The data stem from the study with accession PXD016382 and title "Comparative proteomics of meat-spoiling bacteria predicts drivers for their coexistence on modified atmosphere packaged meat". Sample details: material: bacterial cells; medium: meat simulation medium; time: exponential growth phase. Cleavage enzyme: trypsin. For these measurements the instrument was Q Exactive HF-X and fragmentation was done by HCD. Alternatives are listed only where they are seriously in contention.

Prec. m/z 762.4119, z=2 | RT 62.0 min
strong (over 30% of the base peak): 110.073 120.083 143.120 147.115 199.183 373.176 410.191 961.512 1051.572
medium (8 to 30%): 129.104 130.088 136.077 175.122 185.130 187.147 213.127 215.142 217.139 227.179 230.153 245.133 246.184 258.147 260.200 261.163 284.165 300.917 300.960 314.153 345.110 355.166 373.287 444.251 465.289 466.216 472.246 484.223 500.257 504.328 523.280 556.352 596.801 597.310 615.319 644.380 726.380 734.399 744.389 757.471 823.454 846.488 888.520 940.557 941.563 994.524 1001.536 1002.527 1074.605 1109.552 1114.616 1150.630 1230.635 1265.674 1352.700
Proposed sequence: [+27.9949]-IMHIAEVLNNDVK (0.35)
Precursor neutral mass: 1522.809 Da
Assignments: 147.115: y1; 246.184: y2; 1001.536: y9; 1114.616: y10; 410.191: b3; 523.280: b4; 129.104: y1-18; 130.088: y1-17; 245.133: a2; 110.073: imm H